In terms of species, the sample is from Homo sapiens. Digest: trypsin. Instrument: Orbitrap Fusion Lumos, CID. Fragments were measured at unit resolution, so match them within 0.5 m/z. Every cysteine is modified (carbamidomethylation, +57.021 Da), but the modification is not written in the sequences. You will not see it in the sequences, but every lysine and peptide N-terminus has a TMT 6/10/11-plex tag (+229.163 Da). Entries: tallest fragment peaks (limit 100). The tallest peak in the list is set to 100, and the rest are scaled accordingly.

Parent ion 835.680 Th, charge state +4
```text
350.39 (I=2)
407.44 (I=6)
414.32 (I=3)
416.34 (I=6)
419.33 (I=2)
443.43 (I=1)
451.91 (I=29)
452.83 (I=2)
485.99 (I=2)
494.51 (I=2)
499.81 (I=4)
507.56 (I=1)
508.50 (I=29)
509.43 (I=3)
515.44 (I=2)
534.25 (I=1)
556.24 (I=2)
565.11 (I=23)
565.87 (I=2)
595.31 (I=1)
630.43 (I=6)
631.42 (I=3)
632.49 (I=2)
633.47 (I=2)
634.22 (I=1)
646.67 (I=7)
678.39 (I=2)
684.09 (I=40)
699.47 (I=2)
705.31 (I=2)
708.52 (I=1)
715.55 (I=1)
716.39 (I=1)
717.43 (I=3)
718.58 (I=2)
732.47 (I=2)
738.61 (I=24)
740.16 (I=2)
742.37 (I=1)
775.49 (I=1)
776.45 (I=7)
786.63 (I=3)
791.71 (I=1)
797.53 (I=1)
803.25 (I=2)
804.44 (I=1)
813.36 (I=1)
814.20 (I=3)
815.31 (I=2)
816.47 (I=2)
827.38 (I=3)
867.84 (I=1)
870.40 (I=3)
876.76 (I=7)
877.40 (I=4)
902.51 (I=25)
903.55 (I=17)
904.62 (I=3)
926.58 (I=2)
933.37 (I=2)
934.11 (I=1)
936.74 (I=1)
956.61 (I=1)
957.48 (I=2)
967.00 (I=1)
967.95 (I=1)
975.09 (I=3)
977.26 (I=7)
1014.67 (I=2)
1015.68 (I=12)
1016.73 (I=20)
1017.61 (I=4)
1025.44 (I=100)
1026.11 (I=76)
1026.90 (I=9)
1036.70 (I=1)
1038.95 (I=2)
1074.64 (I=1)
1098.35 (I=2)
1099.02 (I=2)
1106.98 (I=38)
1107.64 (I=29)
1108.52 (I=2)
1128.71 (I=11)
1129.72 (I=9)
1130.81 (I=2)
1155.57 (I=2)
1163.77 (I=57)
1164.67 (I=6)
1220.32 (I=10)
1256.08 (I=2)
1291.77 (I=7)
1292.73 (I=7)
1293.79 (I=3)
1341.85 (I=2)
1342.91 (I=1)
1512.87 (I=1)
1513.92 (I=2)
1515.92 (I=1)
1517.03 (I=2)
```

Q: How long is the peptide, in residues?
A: 29 amino acid residues.

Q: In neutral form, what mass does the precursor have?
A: That works out to 3338.691 Da: (m/z − 1.00728) × 4.

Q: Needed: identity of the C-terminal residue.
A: Arginine, i.e. R.

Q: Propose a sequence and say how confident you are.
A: ALTDSNAILYPSLASNASNHNSHVVDMLR
Reliability: high, 99%

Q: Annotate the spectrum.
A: y_3 419.33 | y_6 732.47 | y_16++ 876.76 | y_19++ 1025.44 | y_19+++ 684.09 | y_20++ 1106.98 | b_2 414.32 | b_3 515.44 | b_4 630.43 | b_5 717.43 | b_7 902.51 | b_7++ 451.91 | b_8 1015.68 | b_8++ 508.50 | b_9 1128.71 | b_9++ 565.11 | b_10 1291.77 | b_7 isotope 903.55 | b_9 isotope 1129.72 | b_10 isotope 1292.73

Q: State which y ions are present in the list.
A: y3, y6, y16, y19 and y20.

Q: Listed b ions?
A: b2, b3, b4, b5, b7, b8, b9 and b10.

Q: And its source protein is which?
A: Host cell factor 2 (HCFC2, Q9Y5Z7), residues 456 to 484.